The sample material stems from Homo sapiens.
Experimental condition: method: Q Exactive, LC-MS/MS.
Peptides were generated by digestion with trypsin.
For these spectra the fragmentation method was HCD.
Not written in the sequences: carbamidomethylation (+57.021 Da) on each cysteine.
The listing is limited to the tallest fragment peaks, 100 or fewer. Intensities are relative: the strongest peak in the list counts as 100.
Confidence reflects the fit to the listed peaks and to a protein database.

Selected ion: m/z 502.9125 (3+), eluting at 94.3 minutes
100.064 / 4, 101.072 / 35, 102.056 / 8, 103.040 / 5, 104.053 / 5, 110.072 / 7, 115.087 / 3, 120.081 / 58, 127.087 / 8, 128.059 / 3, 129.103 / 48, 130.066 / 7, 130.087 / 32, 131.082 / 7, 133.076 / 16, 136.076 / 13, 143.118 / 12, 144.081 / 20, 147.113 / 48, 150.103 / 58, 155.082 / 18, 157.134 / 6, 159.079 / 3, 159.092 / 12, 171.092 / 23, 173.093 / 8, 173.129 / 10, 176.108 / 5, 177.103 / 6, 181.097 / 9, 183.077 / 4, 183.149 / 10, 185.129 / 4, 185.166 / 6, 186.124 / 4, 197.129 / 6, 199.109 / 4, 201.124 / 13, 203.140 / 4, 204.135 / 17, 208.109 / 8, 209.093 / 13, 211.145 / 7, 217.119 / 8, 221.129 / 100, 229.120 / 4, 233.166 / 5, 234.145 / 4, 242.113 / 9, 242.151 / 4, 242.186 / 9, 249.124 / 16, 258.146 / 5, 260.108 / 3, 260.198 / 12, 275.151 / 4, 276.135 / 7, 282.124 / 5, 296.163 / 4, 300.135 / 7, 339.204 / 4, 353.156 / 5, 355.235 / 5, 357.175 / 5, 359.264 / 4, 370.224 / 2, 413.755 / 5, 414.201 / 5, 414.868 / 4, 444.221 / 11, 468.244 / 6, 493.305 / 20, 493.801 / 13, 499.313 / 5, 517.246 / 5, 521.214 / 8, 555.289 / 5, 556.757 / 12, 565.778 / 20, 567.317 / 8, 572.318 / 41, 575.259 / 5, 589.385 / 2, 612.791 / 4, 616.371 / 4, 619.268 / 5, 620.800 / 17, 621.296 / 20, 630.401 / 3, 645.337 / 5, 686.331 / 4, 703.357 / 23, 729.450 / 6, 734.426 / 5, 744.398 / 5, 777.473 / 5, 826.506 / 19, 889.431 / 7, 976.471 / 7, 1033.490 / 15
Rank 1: TFQPGSWMPRDGK
Certainty: 99%
Other candidates: none close
PTMs: none
Elemental formula: C67H99N19O19S
Cleavages seen: 9 of 12
Species: Homo sapiens
Observed mass: 1505.716 Da
Order not fixed by the main ion series: T1-F2, P9-D11
Labelled peaks: imm Q 101.072, imm M 104.053, imm F 120.081, y(1)-H2O 129.103, y(1)-NH3 130.087, y(1) 147.113, imm W 159.092, y(2)-H2O 186.124, y(2) 204.135, a(2) 221.129, int(PGS) 242.113, b(2) 249.124, y(9)²⁺ 517.246, y(5)-NH3 555.289, y(10)²⁺ 565.778, y(5) 572.318, y(11)-H2O²⁺ 620.800, y(11)-NH3²⁺ 621.296, y(6)-NH3 686.331, y(6) 703.357, y(7) 889.431, y(8) 976.471, y(9) 1033.490